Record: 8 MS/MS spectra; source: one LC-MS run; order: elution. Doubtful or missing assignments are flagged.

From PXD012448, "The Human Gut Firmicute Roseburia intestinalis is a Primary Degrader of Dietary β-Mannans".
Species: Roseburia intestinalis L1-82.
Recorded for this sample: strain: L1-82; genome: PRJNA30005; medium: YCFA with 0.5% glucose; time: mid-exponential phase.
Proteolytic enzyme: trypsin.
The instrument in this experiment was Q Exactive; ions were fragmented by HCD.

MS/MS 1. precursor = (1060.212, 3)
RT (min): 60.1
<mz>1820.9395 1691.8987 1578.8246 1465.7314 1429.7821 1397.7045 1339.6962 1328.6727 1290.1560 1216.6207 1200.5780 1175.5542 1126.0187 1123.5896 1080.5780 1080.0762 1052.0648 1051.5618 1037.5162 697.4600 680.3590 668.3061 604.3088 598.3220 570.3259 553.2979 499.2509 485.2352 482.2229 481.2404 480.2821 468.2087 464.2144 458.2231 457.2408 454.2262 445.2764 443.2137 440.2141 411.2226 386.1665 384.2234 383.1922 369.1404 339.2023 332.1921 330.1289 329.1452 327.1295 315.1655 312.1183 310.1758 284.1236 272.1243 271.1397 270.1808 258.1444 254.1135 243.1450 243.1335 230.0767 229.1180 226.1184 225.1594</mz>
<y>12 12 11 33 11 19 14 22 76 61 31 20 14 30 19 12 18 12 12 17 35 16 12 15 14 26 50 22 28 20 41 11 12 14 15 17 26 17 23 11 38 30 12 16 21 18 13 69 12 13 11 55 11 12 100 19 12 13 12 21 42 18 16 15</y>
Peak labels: 310.1758 -> y2 +YK, 480.2821 -> y4 +GI, 680.3590 -> y6 +AE, 1037.5162 -> y9 +ELD, 1200.5780 -> y10 +Y, 1328.6727 -> y11 +K, 1465.7314 -> y12 +H, 1578.8246 -> y13 +L, 1691.8987 -> y14 +L, 1820.9395 -> y15 +E, 1051.5618 -> y18(2+) +PAL, 1080.0762 -> y19(2+) +G, 1123.5896 -> y20(2+) +S, 1216.6207 -> y22(2+) +GE, 1290.1560 -> y23(2+) +F, 1339.6962 -> y24(2+) +V, 270.1808 -> b3 +IGV, 384.2234 -> b4 +N, 499.2509 -> b5 +D, 598.3220 -> b6 +V, 481.2404 -> b5-H2O, 482.2229 -> b5-NH3, 570.3259 -> a6, 226.1184 -> int GPA, 229.1180 -> int LD, 230.0767 -> int ND, 243.1335 -> int LE, 271.1397 -> int GVN, 329.1452 -> int VND, 339.2023 -> int GPAL, 386.1665 -> int GVND, 411.2226 -> int PALE, 1052.0648 -> y18(2+) iso1, 1080.5780 -> y19(2+) iso1
Best hit: IGVNDVFGESGPALELLHKYELDAEGIYK as its M+2 isotope - 99%

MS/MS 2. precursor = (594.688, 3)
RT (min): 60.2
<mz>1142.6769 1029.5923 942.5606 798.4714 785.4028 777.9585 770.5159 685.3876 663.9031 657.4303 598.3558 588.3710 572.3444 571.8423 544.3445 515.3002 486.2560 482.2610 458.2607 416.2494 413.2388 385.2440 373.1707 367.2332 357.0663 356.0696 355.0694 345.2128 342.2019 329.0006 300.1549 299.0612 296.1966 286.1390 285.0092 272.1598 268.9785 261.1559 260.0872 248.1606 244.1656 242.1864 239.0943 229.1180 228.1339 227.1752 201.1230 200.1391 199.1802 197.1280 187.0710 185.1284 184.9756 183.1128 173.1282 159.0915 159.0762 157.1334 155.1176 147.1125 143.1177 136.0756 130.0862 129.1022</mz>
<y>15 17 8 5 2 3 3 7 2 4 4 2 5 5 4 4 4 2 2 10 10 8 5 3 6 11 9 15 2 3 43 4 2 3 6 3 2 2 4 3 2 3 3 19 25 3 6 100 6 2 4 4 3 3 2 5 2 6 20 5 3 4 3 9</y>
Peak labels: 147.1125 -> y1 +K, 248.1606 -> y2 +T, 345.2128 -> y3 +P, 416.2494 -> y4 +A, 544.3445 -> y5 +K, 657.4303 -> y6 +L, 770.5159 -> y7 +I, 942.5606 -> y9 +GD, 1029.5923 -> y10 +S, 515.3002 -> y10(2+), 1142.6769 -> y11 +L, 571.8423 -> y11(2+), 663.9031 -> y13(2+) +AI, 777.9585 -> y15(2+) +ID, 228.1339 -> b2 +(+57.02)-GI, 129.1022 -> y1-H2O, 130.0862 -> y1-NH3, 200.1391 -> a2, 157.1334 -> int AI-CO, 159.0762 -> int DA-CO, 173.1282 -> int LS-CO, 183.1128 -> int LS-H2O, 185.1284 -> int AI, 187.0710 -> int DA, 199.1802 -> int II-CO, 201.1230 -> int LS, 227.1752 -> int II, 229.1180 -> int ID, 242.1864 -> int LK, 260.0872 -> int SGD, 286.1390 -> int GDI, 300.1549 -> int IDA, 342.2019 -> int IID, 373.1707 -> int LSGD, 385.2440 -> int AILS, 413.2388 -> int IIDA, 572.3444 -> y11(2+) iso1
Best hit: (+57.02)-GIIDAILSGDILKAPTK - 70%

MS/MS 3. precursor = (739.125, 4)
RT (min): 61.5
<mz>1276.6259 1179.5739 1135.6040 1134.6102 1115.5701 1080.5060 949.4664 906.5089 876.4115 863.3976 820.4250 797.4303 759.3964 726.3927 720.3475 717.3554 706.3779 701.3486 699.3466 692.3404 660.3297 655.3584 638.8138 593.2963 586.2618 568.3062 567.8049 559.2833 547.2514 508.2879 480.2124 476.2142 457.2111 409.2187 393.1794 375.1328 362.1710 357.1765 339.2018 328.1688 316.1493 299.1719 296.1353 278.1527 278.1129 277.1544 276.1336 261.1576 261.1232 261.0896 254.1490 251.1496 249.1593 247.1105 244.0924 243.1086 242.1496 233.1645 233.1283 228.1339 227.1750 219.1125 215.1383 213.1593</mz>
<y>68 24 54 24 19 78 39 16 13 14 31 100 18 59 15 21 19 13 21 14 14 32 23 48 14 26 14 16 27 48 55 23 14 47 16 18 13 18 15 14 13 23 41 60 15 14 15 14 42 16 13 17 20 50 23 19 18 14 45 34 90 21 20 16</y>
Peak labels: 278.1527 -> y2 +MK, 393.1794 -> y3 +D, 480.2124 -> y4 +S, 593.2963 -> y5 +L, 706.3779 -> y6 +L, 820.4250 -> y7 +N, 949.4664 -> y8 +E, 1080.5060 -> y9 +M, 1179.5739 -> y10 +V, 1276.6259 -> y11 +P, 638.8138 -> y11(2+), 720.3475 -> y12(2+) +Y, 296.1353 -> b3 +ASH, 409.2187 -> b4 +L, 508.2879 -> b5 +V, 655.3584 -> b6 +F, 726.3927 -> b7 +A, 797.4303 -> b8 +A, 261.1232 -> y2-NH3, 692.3404 -> b14-NH3(2+), 213.1593 -> int LV, 219.1125 -> int FA, 227.1750 -> int LL, 228.1339 -> int NL, 242.1496 -> int AGI, 243.1086 -> int NAG, 244.0924 -> int EN, 249.1593 -> int IY-CO, 251.1496 -> int HL, 261.0896 -> int ME, 277.1544 -> int IY, 278.1129 -> int YN, 316.1493 -> int LSD, 328.1688 -> int PVM, 357.1765 -> int ENL, 362.1710 -> int PTY, 375.1328 -> int MEN, 457.2111 -> int PVME, 476.2142 -> int PTYN, 547.2514 -> int PTYNA
Best hit: ASHLVFAAPTYNAGIYPVMENLLSDMK as its M+1 isotope - 90%; ASHLVFAAPTYN(+0.98)AGIYPVMENLLSDMK - 10%
The 1 Da shift has two readings: isotope or deamidation.

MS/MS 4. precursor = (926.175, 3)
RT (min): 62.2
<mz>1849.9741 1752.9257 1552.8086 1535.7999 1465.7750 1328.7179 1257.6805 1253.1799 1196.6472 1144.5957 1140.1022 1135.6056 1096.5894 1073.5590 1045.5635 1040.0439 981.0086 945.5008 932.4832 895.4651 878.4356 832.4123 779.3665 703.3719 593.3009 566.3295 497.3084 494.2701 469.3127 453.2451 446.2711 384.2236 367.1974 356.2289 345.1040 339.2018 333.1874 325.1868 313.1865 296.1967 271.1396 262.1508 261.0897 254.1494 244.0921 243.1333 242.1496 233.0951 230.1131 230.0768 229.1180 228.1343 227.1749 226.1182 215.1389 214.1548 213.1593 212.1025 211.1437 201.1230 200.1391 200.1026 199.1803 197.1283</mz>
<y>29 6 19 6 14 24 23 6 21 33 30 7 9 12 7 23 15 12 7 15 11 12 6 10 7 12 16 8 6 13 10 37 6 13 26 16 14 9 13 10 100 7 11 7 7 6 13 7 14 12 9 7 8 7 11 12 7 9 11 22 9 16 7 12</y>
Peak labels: 333.1874 -> y3 +GTR, 446.2711 -> y4 +L, 703.3719 -> y6 +QE, 832.4123 -> y7 +E, 945.5008 -> y8 +L, 1073.5590 -> y9 +Q, 1144.5957 -> y10 +A, 1257.6805 -> y11 +I, 1328.7179 -> y12 +A, 1465.7750 -> y13 +H, 1552.8086 -> y14 +S, 1752.9257 -> y16 +SL, 1849.9741 -> y17 +P, 1040.0439 -> y19(2+) +TQ, 1096.5894 -> y20(2+) +I, 1140.1022 -> y21(2+) +S, 1196.6472 -> y22(2+) +L, 1253.1799 -> y23(2+) +I, 271.1396 -> b3 +AAQ, 384.2236 -> b4 +I, 497.3084 -> b5 +L, 981.0086 -> y18-NH3(2+), 367.1974 -> b4-NH3, 566.3295 -> b6-H2O, 356.2289 -> a4, 469.3127 -> a5, 197.1283 -> int IT-H2O, 199.1803 -> int IL-CO, 200.1026 -> int AQ, 201.1230 -> int LS, 212.1025 -> int TQ-H2O, 214.1548 -> int QI-CO, 215.1389 -> int IT, 226.1182 -> int QP, 227.1749 -> int IL, 230.1131 -> int TQ, 242.1496 -> int QI, 243.1333 -> int LE, 313.1865 -> int AQI, 593.3009 -> int PSLSHA
Best hit: AAQILSITQPSLSHAIAQLEQELGTR as its M+1 isotope - 99%

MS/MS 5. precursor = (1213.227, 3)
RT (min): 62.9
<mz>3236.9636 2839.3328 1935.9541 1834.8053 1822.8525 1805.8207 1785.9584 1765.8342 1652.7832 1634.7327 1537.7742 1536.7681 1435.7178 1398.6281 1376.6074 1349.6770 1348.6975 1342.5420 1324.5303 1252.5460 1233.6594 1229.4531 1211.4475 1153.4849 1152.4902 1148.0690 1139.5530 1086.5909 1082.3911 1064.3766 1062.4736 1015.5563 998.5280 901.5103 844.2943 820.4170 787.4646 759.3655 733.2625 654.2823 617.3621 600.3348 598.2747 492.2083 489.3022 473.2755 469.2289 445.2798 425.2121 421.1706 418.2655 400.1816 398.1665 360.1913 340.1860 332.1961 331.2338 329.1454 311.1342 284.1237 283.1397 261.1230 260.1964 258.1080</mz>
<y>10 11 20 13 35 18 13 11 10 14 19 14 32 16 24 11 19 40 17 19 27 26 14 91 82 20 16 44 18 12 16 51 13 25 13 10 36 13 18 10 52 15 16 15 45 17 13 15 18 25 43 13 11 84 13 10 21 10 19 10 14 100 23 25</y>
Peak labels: 260.1964 -> y2 +IK, 331.2338 -> y3 +A, 418.2655 -> y4 +S, 489.3022 -> y5 +A, 617.3621 -> y6 +Q, 787.4646 -> y8 +GI, 901.5103 -> y9 +N, 1015.5563 -> y10 +N, 1086.5909 -> y11 +A, 1233.6594 -> y12 +F, 1435.7178 -> y14 +SD, 1536.7681 -> y15 +T, 1765.8342 -> y17 +ND, 1822.8525 -> y18 +G, 1935.9541 -> y19 +L, 1148.0690 -> y22(2+) +PYV, 258.1080 -> b3 +EAG, 329.1454 -> b4 +A, 733.2625 -> b8, 1082.3911 -> b11 +EYG, 1229.4531 -> b12 +F, 1342.5420 -> b13 +I, 600.3348 -> y6-NH3, 998.5280 -> y10-NH3, 1805.8207 -> y18-NH3, 1139.5530 -> y22-NH3(2+), 311.1342 -> b4-H2O, 398.1665 -> b5-H2O, 844.2943 -> b9-H2O, 1064.3766 -> b11-H2O, 1211.4475 -> b12-H2O, 1324.5303 -> b13-H2O, 261.1230 -> int PY, 360.1913 -> int PYV, 400.1816 -> int LGND, 421.1706 -> int SDFA, 473.2755 -> int IPYV, 1537.7742 -> y15 iso1
Best hit: EAGASDSDEYGFIPYVLGNDTSDFANNGIQASAIK as its M+1 isotope - 99%

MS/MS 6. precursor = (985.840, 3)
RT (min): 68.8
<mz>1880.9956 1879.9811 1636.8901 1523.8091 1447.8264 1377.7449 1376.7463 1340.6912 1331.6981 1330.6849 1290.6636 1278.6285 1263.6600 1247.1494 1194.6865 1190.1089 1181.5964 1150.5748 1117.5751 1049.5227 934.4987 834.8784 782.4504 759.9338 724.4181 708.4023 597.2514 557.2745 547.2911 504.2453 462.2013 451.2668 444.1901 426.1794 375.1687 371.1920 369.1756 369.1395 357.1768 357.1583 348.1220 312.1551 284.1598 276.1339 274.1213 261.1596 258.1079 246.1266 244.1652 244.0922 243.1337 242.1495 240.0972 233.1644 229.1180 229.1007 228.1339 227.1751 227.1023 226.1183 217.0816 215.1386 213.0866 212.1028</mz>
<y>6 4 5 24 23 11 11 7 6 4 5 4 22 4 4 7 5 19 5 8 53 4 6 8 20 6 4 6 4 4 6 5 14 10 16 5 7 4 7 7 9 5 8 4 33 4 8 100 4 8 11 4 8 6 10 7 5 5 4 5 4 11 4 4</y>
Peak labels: 451.2668 -> y3 +IYR, 708.4023 -> y5 +KE, 934.4987 -> y7 +PE, 1049.5227 -> y8 +D, 1150.5748 -> y9 +T, 1263.6600 -> y10 +L, 1376.7463 -> y11 +I, 1523.8091 -> y12 +F, 1636.8901 -> y13 +I, 1879.9811 -> y15 +DQ, 1190.1089 -> y19(2+), 1340.6912 -> y22(2+) +TSI, 274.1213 -> b2 +C(+57.02)I, 375.1687 -> b3 +T, 462.2013 -> b4 +S, 1181.5964 -> y19-NH3(2+), 1331.6981 -> y22-H2O(2+), 357.1583 -> b3-H2O, 444.1901 -> b4-H2O, 557.2745 -> b5-H2O, 246.1266 -> a2, 213.0866 -> int DP, 215.1386 -> int IT, 217.0816 -> int TD, 227.1023 -> int PE, 227.1751 -> int IL, 229.1180 -> int LD, 233.1644 -> int IF-CO, 240.0972 -> int EQ-H2O, 242.1495 -> int QI, 243.1337 -> int IE, 244.0922 -> int DQ, 258.1079 -> int EQ, 261.1596 -> int IF, 357.1768 -> int LDQ, 371.1920 -> int IEQ, 504.2453 -> int DQIF, 1377.7449 -> y11 iso1, 1880.9956 -> y15 iso1
Best hit: C(+57.02)ITSIEQELDQIFILTDPEKEIYR as its M+2 isotope - 99%

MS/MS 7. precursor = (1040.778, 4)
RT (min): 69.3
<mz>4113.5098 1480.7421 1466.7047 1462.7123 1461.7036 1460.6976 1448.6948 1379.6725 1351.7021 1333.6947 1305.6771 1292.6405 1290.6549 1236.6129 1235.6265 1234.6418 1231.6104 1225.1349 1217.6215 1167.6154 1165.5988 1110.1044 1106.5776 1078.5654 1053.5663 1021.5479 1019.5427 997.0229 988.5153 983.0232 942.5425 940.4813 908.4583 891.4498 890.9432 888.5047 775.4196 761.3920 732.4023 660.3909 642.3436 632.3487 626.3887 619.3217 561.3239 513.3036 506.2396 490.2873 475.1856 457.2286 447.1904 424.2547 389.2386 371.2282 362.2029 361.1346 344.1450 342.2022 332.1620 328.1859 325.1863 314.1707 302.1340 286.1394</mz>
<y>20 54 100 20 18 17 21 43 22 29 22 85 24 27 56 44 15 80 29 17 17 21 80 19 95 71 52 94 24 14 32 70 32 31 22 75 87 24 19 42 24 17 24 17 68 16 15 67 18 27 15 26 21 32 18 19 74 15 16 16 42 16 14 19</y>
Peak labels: 389.2386 -> y3 +ELK, 490.2873 -> y4 +T, 561.3239 -> y5 +A, 660.3909 -> y6 +V, 775.4196 -> y7 +D, 888.5047 -> y8 +I, 1019.5427 -> y9 +M, 1106.5776 -> y10 +S, 1235.6265 -> y11 +E, 1292.6405 -> y12 +G, 1379.6725 -> y13 +S, 1466.7047 -> y14 +S, 325.1863 -> b3 +NPI, 424.2547 -> b4 +V, 632.3487 -> b6 +AH, 761.3920 -> b7 +E, 908.4583 -> b8 +F, 1021.5479 -> b9 +L, 1078.5654 -> b10 +G, 1165.5988 -> b11 +S, 1351.7021 -> b13 +SV, 1480.7421 -> b14 +E, 890.9432 -> b17(2+) +GKD, 940.4813 -> b18(2+) +V, 997.0229 -> b19(2+) +I, 1053.5663 -> b20(2+) +I, 1110.1044 -> b21(2+) +I, 1167.6154 -> b22(2+) +D, 1225.1349 -> b23(2+) +D, 1290.6549 -> b24(2+) +M, 371.2282 -> y3-H2O, 1448.6948 -> y14-H2O, 1333.6947 -> b13-H2O, 988.5153 -> b19-NH3(2+), 286.1394 -> int VEG, 302.1340 -> int ATE, 328.1859 -> int DVI, 332.1620 -> int MIS, 342.2022 -> int IID, 344.1450 -> int IDD, 361.1346 -> int SSGE, 447.1904 -> int DMIS, 457.2286 -> int IIDD, 475.1856 -> int IDDM, 891.4498 -> b17(2+) iso1
Best hit: NPIVAHEFLGSSVEGKDVIIIDDMISSGESMIDVATELK as its M+1 isotope - 99%

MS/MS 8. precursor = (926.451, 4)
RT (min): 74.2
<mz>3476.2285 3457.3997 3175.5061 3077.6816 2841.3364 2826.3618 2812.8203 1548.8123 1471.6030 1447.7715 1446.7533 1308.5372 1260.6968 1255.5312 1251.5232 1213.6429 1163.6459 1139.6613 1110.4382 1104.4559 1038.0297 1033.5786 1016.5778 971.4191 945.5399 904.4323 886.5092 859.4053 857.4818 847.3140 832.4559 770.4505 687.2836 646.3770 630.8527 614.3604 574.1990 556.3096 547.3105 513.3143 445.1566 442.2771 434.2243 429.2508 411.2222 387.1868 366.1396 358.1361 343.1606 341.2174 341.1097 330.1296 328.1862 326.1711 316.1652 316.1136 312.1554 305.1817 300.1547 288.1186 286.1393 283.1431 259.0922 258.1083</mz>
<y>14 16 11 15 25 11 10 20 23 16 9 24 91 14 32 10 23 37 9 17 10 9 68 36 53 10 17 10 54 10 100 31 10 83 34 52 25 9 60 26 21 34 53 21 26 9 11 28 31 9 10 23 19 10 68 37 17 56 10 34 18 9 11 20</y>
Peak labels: 305.1817 -> y3 +SAK, 434.2243 -> y4 +E, 547.3105 -> y5 +I, 646.3770 -> y6 +V, 832.4559 -> y7 +W, 945.5399 -> y8 +L, 1016.5778 -> y9 +A, 1163.6459 -> y10 +F, 1260.6968 -> y11 +P, 630.8527 -> y11(2+), 1446.7533 -> y13 +GE, 316.1136 -> b3 +DEA, 445.1566 -> b4 +E, 574.1990 -> b5 +E, 687.2836 -> b6 +L, 847.3140 -> b7 +C(+57.02), 1104.4559 -> b9 +KE, 1251.5232 -> b10 +F, 1308.5372 -> b11 +G, 1471.6030 -> b12 +Y, 971.4191 -> b16(2+), 288.1186 -> a3, 259.0922 -> int EE, 316.1652 -> int PFA, 330.1296 -> int EAE, 341.2174 -> int NLI, 343.1606 -> int DNL, 358.1361 -> int QDN, 387.1868 -> int VTGE, 429.2508 -> int PFAL
Best hit: DEAEELC(+57.02)KEFGYQDNLIVTGEPFALWVIESAK as its M+2 isotope - 95%